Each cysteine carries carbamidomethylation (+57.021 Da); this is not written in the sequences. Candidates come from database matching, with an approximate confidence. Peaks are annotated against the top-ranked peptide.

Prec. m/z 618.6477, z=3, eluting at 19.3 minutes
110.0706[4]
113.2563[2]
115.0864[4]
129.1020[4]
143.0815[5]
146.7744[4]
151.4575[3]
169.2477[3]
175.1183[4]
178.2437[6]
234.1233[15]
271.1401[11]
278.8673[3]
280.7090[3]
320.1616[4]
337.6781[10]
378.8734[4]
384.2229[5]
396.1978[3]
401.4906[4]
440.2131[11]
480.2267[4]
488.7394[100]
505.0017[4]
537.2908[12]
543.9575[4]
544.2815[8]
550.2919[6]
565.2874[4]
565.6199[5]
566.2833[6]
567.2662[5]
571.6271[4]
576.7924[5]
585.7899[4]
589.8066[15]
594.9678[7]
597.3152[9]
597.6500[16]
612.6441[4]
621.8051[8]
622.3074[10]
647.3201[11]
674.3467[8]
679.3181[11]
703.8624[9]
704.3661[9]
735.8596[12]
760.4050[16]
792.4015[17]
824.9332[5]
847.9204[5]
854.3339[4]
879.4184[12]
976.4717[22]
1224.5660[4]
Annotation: 175.1183 y1, 537.2908 y5, 674.3467 y6, 337.6781 y6^2, 621.8051 y10^2, 679.3181 y11^2, 735.8596 y12^2, 792.4015 y13^2, 594.9678 y15^3, 143.0815 b2, 271.1401 b3, 384.2229 b4, 589.8066 y10-CH4SO^2, 647.3201 y11-CH4SO^2, 703.8624 y12-CH4SO^2, 760.4050 y13-CH4SO^2, 847.9204 y14-NH3^2, 115.0864 a2, 597.3152 prec-CH4SO^3, 612.6441 prec-H2O^3, 110.0706 imm H, 597.6500 prec-CH4SO^3 13C, 622.3074 y10^2 13C, 704.3661 y12-CH4SO^2 13C
Assignment: AAQLIDM(+15.99)RQHHGAHPR
Confidence: firm
Elemental formula: C77H124N30O22S
Calculated monoisotopic mass: 1852.9227 Da
Precursor error: -0.8 ppm
Explained intensity: 45%
Backbone bonds with an ion: 9 of 15
Observed mass: 1852.921 Da
Residues the ladder does not order: M7-H10, G12-P15

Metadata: The origin of the sample is Prevotella intermedia ATCC 25611 = DSM 20706. Experimental condition: strain: ATCC 25611; medium: brain-heart infusion and tryptic soy broth with hemin, vitamin K and cysteine; time: 24 h growth. The protein sample was treated with trypsin for digestion. Instrument = Orbitrap Fusion Lumos.